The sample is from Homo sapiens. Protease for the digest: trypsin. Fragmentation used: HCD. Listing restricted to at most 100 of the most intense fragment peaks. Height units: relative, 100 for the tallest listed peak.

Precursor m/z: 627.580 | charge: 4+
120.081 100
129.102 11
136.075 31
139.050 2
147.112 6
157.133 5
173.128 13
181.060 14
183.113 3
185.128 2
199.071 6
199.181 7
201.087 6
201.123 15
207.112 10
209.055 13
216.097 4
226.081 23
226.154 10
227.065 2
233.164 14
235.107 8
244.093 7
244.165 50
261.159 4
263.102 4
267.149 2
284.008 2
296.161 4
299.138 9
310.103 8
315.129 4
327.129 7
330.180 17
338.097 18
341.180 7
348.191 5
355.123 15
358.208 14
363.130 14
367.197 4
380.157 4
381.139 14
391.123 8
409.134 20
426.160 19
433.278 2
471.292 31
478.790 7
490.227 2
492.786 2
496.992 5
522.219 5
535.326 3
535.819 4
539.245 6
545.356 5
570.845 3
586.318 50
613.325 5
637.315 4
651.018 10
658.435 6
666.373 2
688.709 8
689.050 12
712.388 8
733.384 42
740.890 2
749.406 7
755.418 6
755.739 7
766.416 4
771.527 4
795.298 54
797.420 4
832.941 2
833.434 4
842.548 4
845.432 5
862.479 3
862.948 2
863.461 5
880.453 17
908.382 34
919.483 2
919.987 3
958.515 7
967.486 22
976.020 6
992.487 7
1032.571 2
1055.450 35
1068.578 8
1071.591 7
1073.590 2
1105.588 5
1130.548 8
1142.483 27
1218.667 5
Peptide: ENEALLLRFKYYSFFDLNPK
How sure: 99%
Other contenders: -
Modified residues: none; Elemental formula: C120H175N27O32; Calculated monoisotopic mass: 2506.2896 Da; Bonds covered: 15 of 19; From protein: Fermitin family homolog 2 (FERMT2, Q96AC1); Position in protein: 266-285; Protein's organism: Homo sapiens
Assigned peaks:
- 147.112: y1
- 244.165: y2
- 358.208: y3
- 471.292: y4
- 586.318: y5
- 733.384: y6
- 367.197: y6++
- 880.453: y7
- 967.486: y8
- 1130.548: y9
- 862.948: y13++
- 919.483: y14++
- 613.325: y14+++
- 976.020: y15++
- 651.018: y15+++
- 1032.571: y16++
- 688.709: y16+++
- 712.388: y17+++
- 244.093: b2
- 129.102: y1-H2O
- 226.154: y2-H2O
- 341.180: y3-NH3
- 226.081: b2-H2O
- 227.065: b2-NH3
- 355.123: b3-H2O
- 426.160: b4-H2O
- 539.245: b5-H2O
- 1068.578: b9-H2O
- 216.097: a2
- 157.133: AL-CO internal
- 185.128: AL internal
- 201.087: EA internal
- 207.112: SF-CO internal
- 235.107: SF internal
- 263.102: FD internal
- 315.129: NEA internal
- 490.227: FDLN internal
- 545.356: LRFK internal
- 120.081: imm. F
- 136.075: imm. Y
- 689.050: y16+++ isotope
- 919.987: y14++ isotope